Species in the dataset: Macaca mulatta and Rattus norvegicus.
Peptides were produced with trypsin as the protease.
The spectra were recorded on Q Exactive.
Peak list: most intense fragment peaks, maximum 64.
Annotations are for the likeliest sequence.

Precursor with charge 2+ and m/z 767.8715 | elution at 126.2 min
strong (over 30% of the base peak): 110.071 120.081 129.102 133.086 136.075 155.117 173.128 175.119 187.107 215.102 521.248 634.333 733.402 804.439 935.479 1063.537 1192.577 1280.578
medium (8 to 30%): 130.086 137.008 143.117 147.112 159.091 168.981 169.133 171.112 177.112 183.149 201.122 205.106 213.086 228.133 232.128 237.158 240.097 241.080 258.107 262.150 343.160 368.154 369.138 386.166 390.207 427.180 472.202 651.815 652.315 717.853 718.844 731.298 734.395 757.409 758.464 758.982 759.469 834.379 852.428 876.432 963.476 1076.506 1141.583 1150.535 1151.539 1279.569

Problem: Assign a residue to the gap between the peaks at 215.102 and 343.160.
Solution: gap=128.058; residue=glutamine (Q); residue mass=128.059

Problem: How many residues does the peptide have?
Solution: 13 residues.

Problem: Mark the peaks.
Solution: {"y1 +R": 175.12, "y2 +S": 262.15, "y3 +Q": 390.21, "y4 +M": 521.25, "y5 +L": 634.33, "y6 +V": 733.40, "y7 +A": 804.44, "y8 +M": 935.48, "y9 +Q": 1063.54, "y10 +E": 1192.58, "b2 +DV": 215.10, "b3 +Q": 343.16, "b4 +E": 472.20, "b6 +QM": 731.30, "y11-H2O²⁺": 651.82, "y11-NH3²⁺": 652.32, "a2": 187.11, "int. QEQ-H2O": 368.15, "int. QEQ": 386.17}

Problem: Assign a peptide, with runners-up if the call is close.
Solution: DVQEQMAVLMQSR, 0.99

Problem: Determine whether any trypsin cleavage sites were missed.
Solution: No, none.

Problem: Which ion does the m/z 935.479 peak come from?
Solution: Ion: y8. m/z: 935.479. Corresponds to the last 8 residues (MAVLMQSR), charge 1+.

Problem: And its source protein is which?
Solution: Rab GTPase-binding effector protein 1 (Rabep1, O35550, Rattus norvegicus), residues 623 to 635 (shared; other genes: 2).